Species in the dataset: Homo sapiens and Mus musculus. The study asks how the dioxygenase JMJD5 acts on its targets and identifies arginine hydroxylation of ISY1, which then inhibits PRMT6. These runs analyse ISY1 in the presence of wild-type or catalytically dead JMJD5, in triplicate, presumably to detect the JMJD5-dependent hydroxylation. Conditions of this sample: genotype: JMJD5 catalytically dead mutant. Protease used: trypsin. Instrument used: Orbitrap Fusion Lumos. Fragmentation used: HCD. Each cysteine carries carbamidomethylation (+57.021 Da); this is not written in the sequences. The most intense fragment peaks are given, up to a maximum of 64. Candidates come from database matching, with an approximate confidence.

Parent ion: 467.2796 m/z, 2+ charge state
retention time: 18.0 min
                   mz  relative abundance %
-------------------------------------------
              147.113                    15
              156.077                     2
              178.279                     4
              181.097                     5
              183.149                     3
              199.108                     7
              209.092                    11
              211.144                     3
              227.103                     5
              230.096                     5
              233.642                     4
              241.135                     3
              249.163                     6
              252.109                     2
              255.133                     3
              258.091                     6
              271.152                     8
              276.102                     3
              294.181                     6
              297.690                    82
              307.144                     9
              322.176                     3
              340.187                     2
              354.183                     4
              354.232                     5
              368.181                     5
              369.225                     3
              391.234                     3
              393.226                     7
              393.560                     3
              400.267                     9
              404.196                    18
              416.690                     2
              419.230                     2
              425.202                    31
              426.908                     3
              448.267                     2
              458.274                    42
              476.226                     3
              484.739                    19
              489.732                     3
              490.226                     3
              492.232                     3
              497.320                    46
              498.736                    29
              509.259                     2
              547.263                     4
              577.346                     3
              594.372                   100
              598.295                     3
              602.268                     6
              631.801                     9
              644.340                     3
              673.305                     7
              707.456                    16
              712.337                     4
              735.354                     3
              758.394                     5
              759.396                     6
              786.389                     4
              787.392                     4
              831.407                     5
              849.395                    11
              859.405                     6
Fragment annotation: y1 +K at 147.113, y3 +PR at 400.267, y4 +P at 497.320, y4²⁺ at 249.163, y5 +P at 594.372, y5²⁺ at 297.690, y6 +L at 707.456, y6²⁺ at 354.232, b2 +EP at 227.103, b3 +L at 340.187, y5-NH3 at 577.346, b2-H2O at 209.092, b3-H2O at 322.176, b4-H2O at 419.230, a2 at 199.108, precursor-H2O²⁺ at 458.274, int. PL-CO at 183.149, int. PL at 211.144, int. PPPR at 448.267
First choice: EPLPPPRK - very strong
Modified residues: none
Calculated monoisotopic mass: 932.5444 Da
Error: +0.3 ppm
Bonds covered: 5 of 7
Observed mass: 932.545 Da
Order not fixed by the main ion series: E1-P2, P6-R7
Likely interfering peptide: HNRTPENFPCK, charge 3, m/z 467.22; its peaks: b2 at 252.109, y2 at 307.144, y3 at 404.196, b4 at 509.259, b6 at 735.354, b7 at 849.395